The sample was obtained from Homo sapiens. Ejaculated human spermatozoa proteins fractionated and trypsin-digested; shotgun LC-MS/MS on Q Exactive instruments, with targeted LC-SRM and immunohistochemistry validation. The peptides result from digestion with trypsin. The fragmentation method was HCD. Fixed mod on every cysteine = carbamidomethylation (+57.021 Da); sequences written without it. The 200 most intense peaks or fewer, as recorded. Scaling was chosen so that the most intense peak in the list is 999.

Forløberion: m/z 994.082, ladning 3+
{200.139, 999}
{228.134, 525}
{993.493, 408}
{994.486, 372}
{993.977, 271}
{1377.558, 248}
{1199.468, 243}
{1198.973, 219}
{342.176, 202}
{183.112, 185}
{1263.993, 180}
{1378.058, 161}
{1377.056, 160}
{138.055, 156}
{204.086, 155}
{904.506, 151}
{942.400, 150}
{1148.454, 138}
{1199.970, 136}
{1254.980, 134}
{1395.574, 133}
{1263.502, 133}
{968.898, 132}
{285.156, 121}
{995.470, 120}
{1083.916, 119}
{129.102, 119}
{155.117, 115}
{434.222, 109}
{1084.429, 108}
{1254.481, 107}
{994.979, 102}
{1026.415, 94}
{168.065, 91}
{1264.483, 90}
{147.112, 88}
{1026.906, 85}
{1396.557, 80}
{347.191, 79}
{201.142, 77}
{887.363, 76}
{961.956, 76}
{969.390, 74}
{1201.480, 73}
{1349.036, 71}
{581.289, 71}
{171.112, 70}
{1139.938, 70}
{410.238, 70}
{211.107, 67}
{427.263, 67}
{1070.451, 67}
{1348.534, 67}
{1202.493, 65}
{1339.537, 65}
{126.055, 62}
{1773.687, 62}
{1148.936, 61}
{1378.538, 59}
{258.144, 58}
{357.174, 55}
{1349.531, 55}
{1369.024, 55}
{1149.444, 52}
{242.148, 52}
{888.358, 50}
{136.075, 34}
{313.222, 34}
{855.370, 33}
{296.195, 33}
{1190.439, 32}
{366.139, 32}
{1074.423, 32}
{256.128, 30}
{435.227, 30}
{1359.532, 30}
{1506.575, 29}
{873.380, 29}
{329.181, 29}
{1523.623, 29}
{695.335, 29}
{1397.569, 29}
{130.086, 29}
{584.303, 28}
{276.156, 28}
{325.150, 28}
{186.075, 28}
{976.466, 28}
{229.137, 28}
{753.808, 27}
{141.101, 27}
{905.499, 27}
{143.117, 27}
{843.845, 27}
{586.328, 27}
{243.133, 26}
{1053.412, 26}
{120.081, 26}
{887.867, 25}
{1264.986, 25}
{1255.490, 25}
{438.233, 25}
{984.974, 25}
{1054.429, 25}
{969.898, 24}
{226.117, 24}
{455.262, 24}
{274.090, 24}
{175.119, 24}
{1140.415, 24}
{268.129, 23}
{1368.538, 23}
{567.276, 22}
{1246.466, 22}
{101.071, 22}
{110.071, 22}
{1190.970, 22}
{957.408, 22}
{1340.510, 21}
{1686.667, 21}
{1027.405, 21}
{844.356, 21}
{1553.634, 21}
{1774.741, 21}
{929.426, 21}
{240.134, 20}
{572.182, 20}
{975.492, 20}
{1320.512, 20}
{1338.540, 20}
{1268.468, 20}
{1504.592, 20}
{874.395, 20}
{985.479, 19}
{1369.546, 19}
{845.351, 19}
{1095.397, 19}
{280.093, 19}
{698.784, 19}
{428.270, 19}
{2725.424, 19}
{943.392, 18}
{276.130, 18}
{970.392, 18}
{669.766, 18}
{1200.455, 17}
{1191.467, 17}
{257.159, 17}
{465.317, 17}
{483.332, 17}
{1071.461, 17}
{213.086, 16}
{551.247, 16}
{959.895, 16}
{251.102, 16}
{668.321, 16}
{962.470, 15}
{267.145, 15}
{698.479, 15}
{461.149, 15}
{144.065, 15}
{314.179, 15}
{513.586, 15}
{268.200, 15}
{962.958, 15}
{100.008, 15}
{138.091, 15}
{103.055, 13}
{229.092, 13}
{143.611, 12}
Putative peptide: NLGGLETEDDYSYQGHMQSCNFSAEK
ID confidence: very strong
Theoretical neutral mass: 2979.2287 Da
Bond coverage: 24 of 25
Organism: Homo sapiens
Order not shown by the fragments: N1-L2
Assignments:
147.112,y1
276.156,y2
347.191,y3
434.222,y4
581.289,y5
695.335,y6
855.370,y7
942.400,y8
1070.451,y9
1201.480,y10
1338.540,y11
1395.574,y12
1523.623,y13
1686.667,y14
843.845,y14^2
887.363,y15^2
968.898,y16^2
1026.415,y17^2
1083.916,y18^2
1148.454,y19^2
1198.973,y20^2
1263.502,y21^2
1348.534,y23^2
1377.056,y24^2
228.134,b2
285.156,b3
342.176,b4
455.262,b5
584.303,b6
929.426,b9
1200.455,b21^2
129.102,y1-18
130.086,y1-17
258.144,y2-18
329.181,y3-18
1053.412,y9-17
1378.538,y12-17
753.808,y13-17^2
959.895,y16-18^2
1139.938,y19-17^2
1190.439,y20-17^2
1254.481,y21-18^2
1339.537,y23-18^2
1368.538,y24-17^2
211.107,b2-17
267.145,b3-18
268.129,b3-17
325.150,b4-17
438.233,b5-17
567.276,b6-17
668.321,b7-17
1054.429,b19-18^2
200.139,a2
257.159,a3
314.179,a4
427.263,a5
143.117,internal LG-28
171.112,internal LG
243.133,internal LE
251.102,internal YS
357.174,internal GGLE
461.149,internal TEDD
101.071,immonium Q
110.071,immonium H
120.081,immonium F
136.075,immonium Y
201.142,a2 13C
229.137,b2 13C
428.270,a5 13C
435.227,y4 13C
887.867,y15^2 13C
1071.461,y9 13C
1199.468,y20^2 13C
1199.970,y20^2 13C2
1202.493,y10 13C
1254.980,y21-18^2 13C
1255.490,y21-18^2 13C2
1263.993,y21^2 13C
1349.036,y23^2 13C
1349.531,y23^2 13C2
1377.558,y24^2 13C
1378.058,y24^2 13C2